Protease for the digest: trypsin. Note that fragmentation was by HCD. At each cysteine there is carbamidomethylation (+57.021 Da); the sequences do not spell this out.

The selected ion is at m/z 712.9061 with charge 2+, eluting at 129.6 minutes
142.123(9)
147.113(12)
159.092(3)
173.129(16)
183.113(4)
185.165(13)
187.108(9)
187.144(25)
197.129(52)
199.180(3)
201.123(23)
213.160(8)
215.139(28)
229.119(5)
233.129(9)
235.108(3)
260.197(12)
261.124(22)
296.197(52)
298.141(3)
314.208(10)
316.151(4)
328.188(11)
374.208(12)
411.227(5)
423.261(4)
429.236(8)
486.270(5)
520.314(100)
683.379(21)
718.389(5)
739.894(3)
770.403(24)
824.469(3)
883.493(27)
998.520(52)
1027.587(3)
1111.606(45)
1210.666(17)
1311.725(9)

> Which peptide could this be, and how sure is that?
ITVLDLSYPYLK
Confidence: very high

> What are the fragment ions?
520.314 = y4 | 296.197 = b3-H2O | 197.129 = b2-H2O | 998.520 = y8 | 1111.606 = y9 | 215.139 = b2 | 883.493 = y7 | 187.144 = a2 | 770.403 = y6 | 201.123 = internal TV | 261.124 = internal YP | 683.379 = y5 | 1210.666 = y10 | 173.129 = internal TV-CO | 185.165 = internal VL-CO | 374.208 = internal PYL | 147.113 = y1 | 260.197 = y2 | 328.188 = internal VLD | 314.208 = b3 | 233.129 = internal YP-CO | 1311.725 = y11 | 213.160 = internal VL | 429.236 = internal TVLD | 229.119 = internal LD | 423.261 = y3 | 316.151 = internal DLS | 183.113 = internal TV-H2O | 298.141 = internal DLS-H2O

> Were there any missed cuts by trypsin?
None present.

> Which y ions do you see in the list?
y1, y2, y3, y4, y5, y6, y7, y8, y9, y10 and y11.